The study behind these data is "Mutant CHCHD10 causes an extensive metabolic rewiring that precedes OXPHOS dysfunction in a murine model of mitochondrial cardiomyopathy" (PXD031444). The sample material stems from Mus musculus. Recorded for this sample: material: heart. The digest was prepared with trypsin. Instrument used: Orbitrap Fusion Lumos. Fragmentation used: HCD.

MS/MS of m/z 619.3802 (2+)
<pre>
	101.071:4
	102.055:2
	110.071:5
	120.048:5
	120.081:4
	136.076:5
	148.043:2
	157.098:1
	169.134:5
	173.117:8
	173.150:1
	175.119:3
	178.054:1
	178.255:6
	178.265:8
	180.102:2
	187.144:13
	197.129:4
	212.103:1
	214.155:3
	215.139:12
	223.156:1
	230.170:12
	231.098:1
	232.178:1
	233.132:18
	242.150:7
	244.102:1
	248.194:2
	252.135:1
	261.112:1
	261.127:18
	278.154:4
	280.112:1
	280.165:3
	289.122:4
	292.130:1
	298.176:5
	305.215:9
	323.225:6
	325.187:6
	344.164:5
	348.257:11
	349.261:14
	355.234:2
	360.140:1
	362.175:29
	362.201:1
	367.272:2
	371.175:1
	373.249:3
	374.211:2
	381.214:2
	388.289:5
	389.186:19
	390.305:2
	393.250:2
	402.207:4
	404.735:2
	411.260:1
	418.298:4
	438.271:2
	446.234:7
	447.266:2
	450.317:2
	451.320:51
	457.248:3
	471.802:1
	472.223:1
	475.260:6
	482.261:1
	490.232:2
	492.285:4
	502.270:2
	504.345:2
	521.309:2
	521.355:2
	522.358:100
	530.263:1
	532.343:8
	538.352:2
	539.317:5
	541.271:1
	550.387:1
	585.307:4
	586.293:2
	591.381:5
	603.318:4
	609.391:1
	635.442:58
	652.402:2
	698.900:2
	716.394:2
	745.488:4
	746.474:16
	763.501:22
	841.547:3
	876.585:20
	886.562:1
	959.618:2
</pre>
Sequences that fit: {"TLM(ox)LQIAK(tmtpro)": "99%"}
PTMs: oxidation on M3 and a TMTpro tag on K8 | Calculated mass: 1236.7436 Da | Explained intensity: 68% | Backbone bonds with an ion: 6 of 7 | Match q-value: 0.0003 | From protein: Troponin I, cardiac muscle (Tnni3, P48787) | Measured neutral mass: 1236.746 Da | Residues whose order the peaks leave open: T1-L2
Peak annotations:
451.320 → y1
522.358 → y2
635.442 → y3
763.501 → y4
876.585 → y5
215.139 → b2
362.175 → b3
475.260 → b4
603.318 → b5
504.345 → y2-18
745.488 → y4-18
746.474 → y4-17
959.618 → y6-64
197.129 → b2-18
298.176 → b3-64
344.164 → b3-18
411.260 → b4-64
457.248 → b4-18
539.317 → b5-64
585.307 → b5-18
586.293 → b5-17
652.402 → b6-64
187.144 → a2
447.266 → a4
214.155 → int. LQ-28
233.132 → int. LM(ox)-28
242.150 → int. LQ
261.127 → int. LM(ox)
355.234 → int. LQI
374.211 → int. LM(ox)L
389.186 → int. M(ox)LQ
502.270 → int. LM(ox)LQ
101.071 → Q immonium
305.215 → whole tag